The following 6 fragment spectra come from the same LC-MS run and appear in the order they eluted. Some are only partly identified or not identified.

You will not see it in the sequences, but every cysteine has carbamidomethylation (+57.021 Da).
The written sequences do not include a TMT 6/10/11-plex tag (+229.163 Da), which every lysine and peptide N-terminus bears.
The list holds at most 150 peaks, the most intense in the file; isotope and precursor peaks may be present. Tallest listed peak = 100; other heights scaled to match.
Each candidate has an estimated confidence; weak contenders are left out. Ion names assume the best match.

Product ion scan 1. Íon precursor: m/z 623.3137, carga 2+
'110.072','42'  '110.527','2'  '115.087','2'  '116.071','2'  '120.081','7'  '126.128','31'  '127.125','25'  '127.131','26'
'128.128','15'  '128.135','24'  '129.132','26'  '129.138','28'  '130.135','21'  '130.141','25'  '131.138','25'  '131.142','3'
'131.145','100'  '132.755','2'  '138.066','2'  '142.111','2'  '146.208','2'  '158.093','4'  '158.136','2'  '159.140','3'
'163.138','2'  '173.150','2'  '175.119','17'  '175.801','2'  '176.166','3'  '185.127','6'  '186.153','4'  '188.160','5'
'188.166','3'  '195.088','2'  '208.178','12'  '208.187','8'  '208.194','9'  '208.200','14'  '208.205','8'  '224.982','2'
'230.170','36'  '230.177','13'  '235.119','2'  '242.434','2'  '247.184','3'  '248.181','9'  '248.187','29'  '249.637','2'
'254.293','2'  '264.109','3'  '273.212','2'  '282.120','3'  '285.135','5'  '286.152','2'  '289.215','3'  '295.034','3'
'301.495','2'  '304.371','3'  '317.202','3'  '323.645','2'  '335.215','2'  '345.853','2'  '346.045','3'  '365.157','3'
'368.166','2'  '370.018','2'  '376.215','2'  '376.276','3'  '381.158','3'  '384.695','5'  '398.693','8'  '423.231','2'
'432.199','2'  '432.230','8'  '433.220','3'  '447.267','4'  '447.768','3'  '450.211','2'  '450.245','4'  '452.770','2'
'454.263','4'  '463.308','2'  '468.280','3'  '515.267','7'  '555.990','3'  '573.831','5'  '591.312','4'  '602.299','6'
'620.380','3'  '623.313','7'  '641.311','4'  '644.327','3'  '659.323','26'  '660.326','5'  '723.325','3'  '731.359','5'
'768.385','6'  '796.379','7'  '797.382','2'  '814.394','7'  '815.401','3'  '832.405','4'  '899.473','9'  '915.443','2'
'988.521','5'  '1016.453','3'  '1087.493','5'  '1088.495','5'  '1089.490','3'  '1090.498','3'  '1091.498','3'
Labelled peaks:
- immonium H, 110.072
- immonium F, 120.081
- tag reporter, 126.128
- tag reporter, 127.125
- tag reporter, 127.131
- tag reporter, 128.128
- tag reporter, 128.135
- tag reporter, 129.132
- tag reporter, 129.138
- tag reporter, 130.135
- tag reporter, 130.141
- tag reporter, 131.138
- tag reporter, 131.142
- tag reporter, 131.145
- y1-NH3, 158.093
- y1, 175.119
- tag ion, 230.170
- SGH-H2O internal, 264.109
- SGH internal, 282.120
- y2-NH3, 286.152
- b1, 317.202
- T(-h2o)SGH internal, 365.157
- b6 2+, 398.693
- b2, 432.230
- y3-NH3, 433.220
- y3, 450.245
- b3, 515.267
- b4, 602.299
- prec 2+, 623.313
- b5-H2O, 641.311
- y5, 644.327
- b5, 659.323
- b5 isotope, 660.326
- y6, 731.359
- a6, 768.385
- b6, 796.379
- b6 isotope, 797.382
- y7, 814.394
- y7 isotope, 815.401
Best candidate: SDT(-h2o)SGHFQR
How sure: 85%
PTMs: dehydration on T3

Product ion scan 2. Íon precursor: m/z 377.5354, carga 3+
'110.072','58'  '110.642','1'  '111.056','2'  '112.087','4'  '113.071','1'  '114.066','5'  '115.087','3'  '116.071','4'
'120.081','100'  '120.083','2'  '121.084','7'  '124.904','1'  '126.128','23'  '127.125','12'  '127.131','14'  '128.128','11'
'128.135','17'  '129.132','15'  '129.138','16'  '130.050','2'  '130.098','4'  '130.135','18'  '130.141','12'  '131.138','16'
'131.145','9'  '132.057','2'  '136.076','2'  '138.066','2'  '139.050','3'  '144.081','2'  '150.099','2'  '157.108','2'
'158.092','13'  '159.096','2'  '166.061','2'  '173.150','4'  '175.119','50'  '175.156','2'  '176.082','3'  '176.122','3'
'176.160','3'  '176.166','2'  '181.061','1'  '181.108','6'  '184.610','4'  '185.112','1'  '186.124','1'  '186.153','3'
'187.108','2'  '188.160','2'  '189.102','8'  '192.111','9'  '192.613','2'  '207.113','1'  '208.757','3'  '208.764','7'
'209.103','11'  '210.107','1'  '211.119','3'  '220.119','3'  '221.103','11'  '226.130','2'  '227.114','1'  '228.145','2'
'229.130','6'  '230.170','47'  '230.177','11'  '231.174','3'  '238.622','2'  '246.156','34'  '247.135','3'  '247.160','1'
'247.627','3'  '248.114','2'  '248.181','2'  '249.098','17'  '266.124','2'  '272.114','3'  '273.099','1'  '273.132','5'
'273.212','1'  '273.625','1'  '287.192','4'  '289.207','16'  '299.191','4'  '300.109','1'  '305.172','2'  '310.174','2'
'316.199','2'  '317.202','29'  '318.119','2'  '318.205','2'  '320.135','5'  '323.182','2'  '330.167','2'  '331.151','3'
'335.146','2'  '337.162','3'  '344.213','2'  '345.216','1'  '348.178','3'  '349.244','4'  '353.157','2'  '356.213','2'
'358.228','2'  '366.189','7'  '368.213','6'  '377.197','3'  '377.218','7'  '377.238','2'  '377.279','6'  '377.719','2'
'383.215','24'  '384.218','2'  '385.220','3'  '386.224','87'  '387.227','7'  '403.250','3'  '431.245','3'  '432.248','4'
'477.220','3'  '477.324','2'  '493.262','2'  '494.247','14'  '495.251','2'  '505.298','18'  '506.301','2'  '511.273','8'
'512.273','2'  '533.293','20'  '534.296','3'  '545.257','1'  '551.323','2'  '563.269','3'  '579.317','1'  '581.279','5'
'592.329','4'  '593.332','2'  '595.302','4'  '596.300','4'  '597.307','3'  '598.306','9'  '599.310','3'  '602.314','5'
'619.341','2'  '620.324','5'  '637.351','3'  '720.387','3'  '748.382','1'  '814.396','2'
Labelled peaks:
- immonium H, 110.072
- immonium R-NH3, 112.087
- immonium F, 120.081
- immonium F isotope, 121.084
- tag reporter, 126.128
- tag reporter, 127.125
- tag reporter, 127.131
- tag reporter, 128.128
- tag reporter, 128.135
- tag reporter, 129.132
- tag reporter, 129.138
- tag reporter, 130.135
- tag reporter, 130.141
- tag reporter, 131.138
- tag reporter, 131.145
- y1-H2O, 157.108
- y1-NH3, 158.092
- y1-NH3 isotope, 159.096
- y1, 175.119
- y1 isotope, 176.122
- HA-CO internal, 181.108
- y3 2+, 192.111
- y3 2+ isotope, 192.613
- HA internal, 209.103
- HA internal isotope, 210.107
- y2-H2O, 228.145
- y2-NH3, 229.130
- tag ion, 230.170
- tag ion isotope, 231.174
- y2, 246.156
- y2 isotope, 247.160
- y4-NH3 2+, 247.627
- QH internal, 266.124
- a1, 289.207
- b1, 317.202
- b1 isotope, 318.205
- SQH-H2O internal, 335.146
- QHA internal, 337.162
- SQH internal, 353.157
- a2, 358.228
- y3-NH3, 366.189
- b2-H2O, 368.213
- y3, 383.215
- y3 isotope, 384.218
- b2, 386.224
- b2 isotope, 387.227
- y4-H2O, 493.262
- y4-NH3, 494.247
- y4-NH3 isotope, 495.251
- a3, 505.298
- a3 isotope, 506.301
- y4, 511.273
- y4 isotope, 512.273
- b3, 533.293
- b3 isotope, 534.296
- y5-NH3, 581.279
- a4, 592.329
- a4 isotope, 593.332
- y5, 598.306
- y5 isotope, 599.310
- b4-H2O, 602.314
- b4, 620.324
- a5, 720.387
- b5, 748.382
- y7, 814.396
Best candidate: SS(-h2o)FSQHAR
How sure: 85%
Runners-up: S(-h2o)SFSQHAR (5%)
PTMs: dehydration on S2

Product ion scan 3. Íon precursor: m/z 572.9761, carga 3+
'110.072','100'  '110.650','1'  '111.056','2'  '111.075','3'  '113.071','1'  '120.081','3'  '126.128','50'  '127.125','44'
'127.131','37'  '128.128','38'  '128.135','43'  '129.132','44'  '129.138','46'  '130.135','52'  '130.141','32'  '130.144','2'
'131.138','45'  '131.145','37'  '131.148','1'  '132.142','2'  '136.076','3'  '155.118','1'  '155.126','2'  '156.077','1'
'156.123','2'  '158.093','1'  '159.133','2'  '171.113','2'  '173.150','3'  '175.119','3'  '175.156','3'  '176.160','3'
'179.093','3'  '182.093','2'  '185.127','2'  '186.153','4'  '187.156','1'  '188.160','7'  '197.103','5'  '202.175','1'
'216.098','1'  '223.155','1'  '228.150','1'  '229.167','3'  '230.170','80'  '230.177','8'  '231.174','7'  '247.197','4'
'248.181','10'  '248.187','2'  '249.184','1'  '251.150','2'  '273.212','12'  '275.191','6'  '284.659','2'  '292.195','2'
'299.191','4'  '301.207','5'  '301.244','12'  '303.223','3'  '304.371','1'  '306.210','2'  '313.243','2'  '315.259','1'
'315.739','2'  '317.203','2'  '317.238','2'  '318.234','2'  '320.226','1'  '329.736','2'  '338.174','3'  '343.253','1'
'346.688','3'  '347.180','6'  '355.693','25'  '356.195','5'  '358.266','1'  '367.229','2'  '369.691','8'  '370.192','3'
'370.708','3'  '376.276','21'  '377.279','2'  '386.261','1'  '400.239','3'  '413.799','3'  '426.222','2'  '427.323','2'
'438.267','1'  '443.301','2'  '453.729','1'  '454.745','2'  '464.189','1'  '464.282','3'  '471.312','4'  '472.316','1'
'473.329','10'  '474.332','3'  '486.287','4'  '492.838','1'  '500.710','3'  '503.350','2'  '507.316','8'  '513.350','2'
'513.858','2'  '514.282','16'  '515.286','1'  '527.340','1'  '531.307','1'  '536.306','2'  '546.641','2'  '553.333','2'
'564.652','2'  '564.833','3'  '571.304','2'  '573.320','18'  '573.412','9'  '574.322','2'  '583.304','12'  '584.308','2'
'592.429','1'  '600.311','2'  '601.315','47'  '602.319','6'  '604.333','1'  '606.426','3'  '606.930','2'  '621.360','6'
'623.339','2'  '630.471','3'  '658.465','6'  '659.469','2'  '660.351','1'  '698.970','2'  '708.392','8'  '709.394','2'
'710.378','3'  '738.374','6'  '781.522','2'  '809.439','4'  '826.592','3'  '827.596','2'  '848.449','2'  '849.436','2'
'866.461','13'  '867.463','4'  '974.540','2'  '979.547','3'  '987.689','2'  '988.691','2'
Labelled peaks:
- immonium H, 110.072
- immonium H isotope, 111.075
- tag reporter, 126.128
- tag reporter, 127.125
- tag reporter, 127.131
- tag reporter, 128.128
- tag reporter, 128.135
- tag reporter, 129.132
- tag reporter, 129.138
- tag reporter, 130.135
- tag reporter, 130.141
- tag reporter, 130.144
- tag reporter, 131.138
- tag reporter, 131.145
- tag reporter, 131.148
- tag reporter isotope, 132.142
- LG internal, 171.113
- TN internal, 216.098
- HL-CO internal, 223.155
- tag ion, 230.170
- tag ion isotope, 231.174
- HL internal, 251.150
- b1, 299.191
- y1-H2O, 358.266
- b5 2+, 369.691
- b5 2+ isotope, 370.192
- y1, 376.276
- y1 isotope, 377.279
- b2, 400.239
- b7 2+, 454.745
- a3, 486.287
- y2, 507.316
- b3, 514.282
- b3 isotope, 515.286
- a4, 573.320
- a4 isotope, 574.322
- b4-H2O, 583.304
- b4-H2O isotope, 584.308
- b4, 601.315
- b4 isotope, 602.319
- y3-NH3, 604.333
- y3, 621.360
- y4, 708.392
- y4 isotope, 709.394
- a5, 710.378
- b5, 738.374
- y5, 809.439
- y6-H2O, 848.449
- y6-NH3, 849.436
- y6, 866.461
- y6 isotope, 867.463
- y7, 979.547
Best candidate: S(-h2o)TNSHLGTSNMK
How sure: 45%
Runners-up: ST(-h2o)NSHLGTSNMK (35%); STNS(-h2o)HLGTSNMK (10%)

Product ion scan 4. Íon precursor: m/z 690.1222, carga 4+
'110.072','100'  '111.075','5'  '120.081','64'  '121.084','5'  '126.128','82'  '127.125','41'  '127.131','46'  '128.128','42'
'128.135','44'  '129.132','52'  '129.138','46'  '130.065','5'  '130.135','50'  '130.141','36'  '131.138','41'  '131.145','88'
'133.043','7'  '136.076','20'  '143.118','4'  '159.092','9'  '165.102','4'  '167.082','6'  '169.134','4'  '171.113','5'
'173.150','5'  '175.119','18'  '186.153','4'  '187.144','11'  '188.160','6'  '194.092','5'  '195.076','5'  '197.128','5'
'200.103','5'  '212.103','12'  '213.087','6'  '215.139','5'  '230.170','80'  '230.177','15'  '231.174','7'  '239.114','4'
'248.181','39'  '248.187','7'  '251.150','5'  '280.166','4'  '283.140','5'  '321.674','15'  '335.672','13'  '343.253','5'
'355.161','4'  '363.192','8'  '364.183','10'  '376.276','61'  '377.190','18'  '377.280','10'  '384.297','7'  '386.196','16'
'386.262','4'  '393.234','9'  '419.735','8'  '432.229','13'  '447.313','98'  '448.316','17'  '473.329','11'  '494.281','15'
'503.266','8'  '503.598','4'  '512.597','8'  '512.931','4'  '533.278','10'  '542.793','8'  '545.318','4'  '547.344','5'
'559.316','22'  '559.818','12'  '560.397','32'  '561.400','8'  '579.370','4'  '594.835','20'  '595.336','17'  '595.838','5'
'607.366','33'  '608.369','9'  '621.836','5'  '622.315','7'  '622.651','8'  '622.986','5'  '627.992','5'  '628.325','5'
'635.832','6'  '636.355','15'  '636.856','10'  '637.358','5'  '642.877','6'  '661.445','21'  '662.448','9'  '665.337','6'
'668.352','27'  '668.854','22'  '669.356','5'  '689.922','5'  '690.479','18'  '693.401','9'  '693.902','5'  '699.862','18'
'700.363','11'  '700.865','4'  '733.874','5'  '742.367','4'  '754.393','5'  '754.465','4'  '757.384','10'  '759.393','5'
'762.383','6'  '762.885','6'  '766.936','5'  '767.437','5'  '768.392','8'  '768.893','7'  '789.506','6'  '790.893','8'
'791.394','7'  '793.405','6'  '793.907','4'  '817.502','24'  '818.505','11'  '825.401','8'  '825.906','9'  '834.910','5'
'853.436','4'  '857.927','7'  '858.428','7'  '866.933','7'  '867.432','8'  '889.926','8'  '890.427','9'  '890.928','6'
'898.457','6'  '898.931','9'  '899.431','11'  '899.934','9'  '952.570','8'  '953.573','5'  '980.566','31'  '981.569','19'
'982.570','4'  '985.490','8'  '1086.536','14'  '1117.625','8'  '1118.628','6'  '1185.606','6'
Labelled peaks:
- immonium H, 110.072
- immonium H isotope, 111.075
- tag reporter, 126.128
- tag reporter, 127.125
- tag reporter, 127.131
- tag reporter, 128.128
- tag reporter, 128.135
- tag reporter, 129.132
- tag reporter, 129.138
- tag reporter, 130.135
- tag reporter, 130.141
- tag reporter, 131.138
- tag reporter, 131.145
- immonium Y, 136.076
- VA-CO internal, 143.118
- VA internal, 171.113
- TL-CO internal, 187.144
- TL-H2O internal, 197.128
- AQ internal, 200.103
- TL internal, 215.139
- tag ion, 230.170
- tag ion isotope, 231.174
- y1, 376.276
- y1 isotope, 377.280
- b1, 393.234
- y2, 447.313
- y2 isotope, 448.316
- b2, 494.281
- b7 2+, 559.316
- b7 2+ isotope, 559.818
- y3, 560.397
- y3 isotope, 561.400
- a3, 579.370
- b8 2+, 594.835
- b8 2+ isotope, 595.336
- b8 2+ 2nd isotope, 595.838
- b3, 607.366
- b3 isotope, 608.369
- y11-H2O 2+, 636.355
- y11-H2O 2+ isotope, 636.856
- y11-H2O 2+ 2nd isotope, 637.358
- y4, 661.445
- y4 isotope, 662.448
- b9 2+, 668.352
- b9 2+ isotope, 668.854
- b9 2+ 2nd isotope, 669.356
- b10 2+, 733.874
- b11 2+, 762.383
- b11 2+ isotope, 762.885
- y5, 789.506
- b12 2+, 790.893
- b12 2+ isotope, 791.394
- b5, 817.502
- b5 isotope, 818.505
- b13-H2O 2+, 825.401
- b13-H2O 2+ isotope, 825.906
- b14-H2O 2+, 889.926
- b14-H2O 2+ isotope, 890.427
- b14-H2O 2+ 2nd isotope, 890.928
- b14 2+, 898.931
- b14 2+ isotope, 899.431
- b14 2+ 2nd isotope, 899.934
- a6, 952.570
- a6 isotope, 953.573
- b6, 980.566
- b6 isotope, 981.569
- b6 2nd isotope, 982.570
- b7, 1117.625
- b7 isotope, 1118.628
Best candidate: YTLPLYHAM(ox)MGGSEVAQTLAK as its M+2 isotope
How sure: 95%
PTMs: oxidation on M9

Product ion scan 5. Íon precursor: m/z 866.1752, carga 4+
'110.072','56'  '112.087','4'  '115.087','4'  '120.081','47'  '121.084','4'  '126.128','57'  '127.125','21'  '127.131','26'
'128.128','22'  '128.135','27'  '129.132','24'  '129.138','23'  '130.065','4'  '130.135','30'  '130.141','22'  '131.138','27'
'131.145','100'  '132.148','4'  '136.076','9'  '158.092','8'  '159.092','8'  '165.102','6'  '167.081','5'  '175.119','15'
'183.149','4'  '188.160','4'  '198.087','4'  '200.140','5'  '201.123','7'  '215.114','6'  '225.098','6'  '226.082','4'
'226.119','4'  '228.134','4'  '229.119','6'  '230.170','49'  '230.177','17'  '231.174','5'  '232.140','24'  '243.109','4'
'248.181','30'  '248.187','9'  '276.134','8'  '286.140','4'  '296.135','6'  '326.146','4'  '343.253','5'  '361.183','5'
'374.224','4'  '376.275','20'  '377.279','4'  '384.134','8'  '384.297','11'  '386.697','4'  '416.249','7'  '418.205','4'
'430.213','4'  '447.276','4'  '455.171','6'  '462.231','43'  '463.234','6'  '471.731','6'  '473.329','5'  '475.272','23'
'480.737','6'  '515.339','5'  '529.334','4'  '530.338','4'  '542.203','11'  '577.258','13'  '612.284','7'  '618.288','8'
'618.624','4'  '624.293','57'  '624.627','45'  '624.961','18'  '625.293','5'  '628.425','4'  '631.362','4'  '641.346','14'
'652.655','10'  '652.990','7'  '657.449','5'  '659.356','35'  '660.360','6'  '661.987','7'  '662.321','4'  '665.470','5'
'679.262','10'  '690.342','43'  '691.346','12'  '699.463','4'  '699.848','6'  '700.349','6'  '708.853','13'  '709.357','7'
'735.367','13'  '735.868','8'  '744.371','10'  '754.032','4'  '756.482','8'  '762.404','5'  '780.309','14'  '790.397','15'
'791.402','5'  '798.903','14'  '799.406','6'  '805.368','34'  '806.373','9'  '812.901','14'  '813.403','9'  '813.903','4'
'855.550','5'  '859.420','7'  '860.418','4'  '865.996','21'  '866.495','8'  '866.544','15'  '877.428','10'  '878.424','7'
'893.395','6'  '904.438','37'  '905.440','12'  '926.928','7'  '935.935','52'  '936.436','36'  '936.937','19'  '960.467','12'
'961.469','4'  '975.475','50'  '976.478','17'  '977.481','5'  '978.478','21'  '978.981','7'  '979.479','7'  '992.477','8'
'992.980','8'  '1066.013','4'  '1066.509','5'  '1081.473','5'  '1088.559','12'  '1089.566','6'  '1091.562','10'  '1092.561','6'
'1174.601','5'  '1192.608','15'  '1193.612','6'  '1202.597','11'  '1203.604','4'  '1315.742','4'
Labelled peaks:
- immonium H, 110.072
- immonium R-NH3, 112.087
- immonium F, 120.081
- immonium F isotope, 121.084
- tag reporter, 126.128
- tag reporter, 127.125
- tag reporter, 127.131
- tag reporter, 128.128
- tag reporter, 128.135
- tag reporter, 129.132
- tag reporter, 129.138
- tag reporter, 130.135
- tag reporter, 130.141
- tag reporter, 131.138
- tag reporter, 131.145
- tag reporter isotope, 132.148
- y1-NH3, 158.092
- y1, 175.119
- NL-CO internal, 200.140
- DI-CO internal, 201.123
- y2-NH3, 215.114
- HS internal, 225.098
- NL internal, 228.134
- DI internal, 229.119
- tag ion, 230.170
- tag ion isotope, 231.174
- y2, 232.140
- QN internal, 243.109
- FQ internal, 276.134
- STP internal, 286.140
- HSA internal, 296.135
- THS internal, 326.146
- y3, 361.183
- b2, 374.224
- HMD internal, 384.134
- a3, 447.276
- AHMD internal, 455.171
- y4, 462.231
- y4 isotope, 463.234
- b3, 475.272
- y5, 577.258
- b16 3+, 624.293
- b16 3+ isotope, 624.627
- b16 3+ 2nd isotope, 624.961
- b16 3+ 3rd isotope, 625.293
- a5, 631.362
- b5-H2O, 641.346
- b5, 659.356
- b5 isotope, 660.360
- b17 3+, 661.987
- b17 3+ isotope, 662.321
- y6, 690.342
- y6 isotope, 691.346
- b12-H2O 2+, 699.848
- b12-H2O 2+ isotope, 700.349
- b12 2+, 708.853
- b12 2+ isotope, 709.357
- b13-H2O 2+, 735.367
- b13-H2O 2+ isotope, 735.868
- b13 2+, 744.371
- a6, 762.404
- b6, 790.397
- b6 isotope, 791.402
- y7, 805.368
- y7 isotope, 806.373
- b14 2+, 812.901
- b14 2+ isotope, 813.403
- b14 2+ 2nd isotope, 813.903
- b7-H2O, 859.420
- b7-H2O isotope, 860.418
- b7, 877.428
- y8, 904.438
- y8 isotope, 905.440
- b16-H2O 2+, 926.928
- b16 2+, 935.935
- b16 2+ isotope, 936.436
- b16 2+ 2nd isotope, 936.937
- b8-H2O, 960.467
- b8-H2O isotope, 961.469
- y9, 975.475
- y9 isotope, 976.478
- y9 2nd isotope, 977.481
- b8, 978.478
- b8 isotope, 979.479
- b17 2+, 992.477
- b17 2+ isotope, 992.980
- b18 2+, 1066.013
- b18 2+ isotope, 1066.509
- y10, 1088.559
- y10 isotope, 1089.566
- b9, 1091.562
- b9 isotope, 1092.561
- b10-H2O, 1174.601
- b10, 1192.608
- b10 isotope, 1193.612
- y11, 1202.597
- y11 isotope, 1203.604
Best candidate: GSTPSMSTITHSAHMDIFQNLAVDLDTEGR as its M+1 isotope
How sure: 99%
PTMs: only the fixed ones

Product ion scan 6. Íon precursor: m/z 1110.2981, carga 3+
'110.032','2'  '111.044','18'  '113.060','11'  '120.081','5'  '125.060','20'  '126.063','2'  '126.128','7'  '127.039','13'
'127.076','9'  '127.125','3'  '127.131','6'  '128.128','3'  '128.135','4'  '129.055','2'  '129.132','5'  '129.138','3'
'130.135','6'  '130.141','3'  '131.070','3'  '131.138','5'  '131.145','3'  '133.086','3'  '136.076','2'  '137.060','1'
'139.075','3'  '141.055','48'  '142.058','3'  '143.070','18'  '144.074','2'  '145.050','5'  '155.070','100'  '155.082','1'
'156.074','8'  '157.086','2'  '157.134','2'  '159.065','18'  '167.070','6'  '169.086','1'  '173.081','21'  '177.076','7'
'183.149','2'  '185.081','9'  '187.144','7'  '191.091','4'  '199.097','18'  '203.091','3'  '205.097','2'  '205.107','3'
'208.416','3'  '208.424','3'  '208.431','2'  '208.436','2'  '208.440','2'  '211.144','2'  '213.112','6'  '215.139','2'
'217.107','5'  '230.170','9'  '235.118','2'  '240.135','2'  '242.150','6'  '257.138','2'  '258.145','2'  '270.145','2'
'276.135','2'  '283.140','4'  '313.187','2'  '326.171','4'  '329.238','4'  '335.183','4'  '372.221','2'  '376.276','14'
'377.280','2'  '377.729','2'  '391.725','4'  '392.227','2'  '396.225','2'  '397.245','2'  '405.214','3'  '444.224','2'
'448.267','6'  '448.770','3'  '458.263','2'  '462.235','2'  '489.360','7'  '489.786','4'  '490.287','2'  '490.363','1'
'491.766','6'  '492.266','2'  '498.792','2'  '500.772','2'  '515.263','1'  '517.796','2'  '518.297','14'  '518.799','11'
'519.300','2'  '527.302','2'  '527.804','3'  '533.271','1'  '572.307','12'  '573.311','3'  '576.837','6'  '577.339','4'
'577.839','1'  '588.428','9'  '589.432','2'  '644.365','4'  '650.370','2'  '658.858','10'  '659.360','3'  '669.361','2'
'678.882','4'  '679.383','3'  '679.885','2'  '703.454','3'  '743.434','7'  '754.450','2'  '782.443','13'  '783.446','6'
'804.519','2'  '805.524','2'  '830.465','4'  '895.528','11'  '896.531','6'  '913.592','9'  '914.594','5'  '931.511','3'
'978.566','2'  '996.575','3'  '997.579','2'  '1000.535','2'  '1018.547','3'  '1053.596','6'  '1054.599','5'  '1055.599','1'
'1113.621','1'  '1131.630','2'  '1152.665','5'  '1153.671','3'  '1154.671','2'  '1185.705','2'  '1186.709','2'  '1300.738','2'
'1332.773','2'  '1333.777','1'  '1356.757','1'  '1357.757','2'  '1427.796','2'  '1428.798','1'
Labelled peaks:
- immonium F, 120.081
- tag reporter, 126.128
- tag reporter, 127.125
- tag reporter, 127.131
- tag reporter, 128.128
- tag reporter, 128.135
- tag reporter, 129.132
- tag reporter, 129.138
- tag reporter, 130.135
- tag reporter, 130.141
- tag reporter, 131.138
- tag reporter, 131.145
- tag ion, 230.170
- y1, 376.276
- y1 isotope, 377.280
- b2, 458.263
- y2, 489.360
- y2 isotope, 490.363
- b3, 572.307
- b3 isotope, 573.311
- y3, 588.428
- y3 isotope, 589.432
- b4, 669.361
- y4, 703.454
- a5, 754.450
- b5, 782.443
- b5 isotope, 783.446
- b6, 895.528
- b6 isotope, 896.531
- y6, 913.592
- y6 isotope, 914.594
- b7-H2O, 978.566
- b7, 996.575
- b7 isotope, 997.579
- b8, 1053.596
- b8 isotope, 1054.599
- b8 2nd isotope, 1055.599
- b9, 1152.665
- b9 isotope, 1153.671
- b9 2nd isotope, 1154.671
- y9, 1185.705
- y9 isotope, 1186.709
- y10, 1332.773
- y10 isotope, 1333.777
- b11, 1356.757
- b11 isotope, 1357.757
- b12, 1427.796
- b12 isotope, 1428.798
Best candidate: PMNPLITGVFGAIAGAASVFGNTPLDVIK
How sure: 99%
PTMs: only the fixed ones

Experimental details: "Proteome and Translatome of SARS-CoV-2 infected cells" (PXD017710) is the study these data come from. Sample: Homo sapiens. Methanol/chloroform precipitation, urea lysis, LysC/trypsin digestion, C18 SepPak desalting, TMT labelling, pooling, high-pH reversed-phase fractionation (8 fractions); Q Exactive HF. Proteolysis: trypsin. Peptides were fragmented with HCD and the spectra were recorded on Q Exactive HF.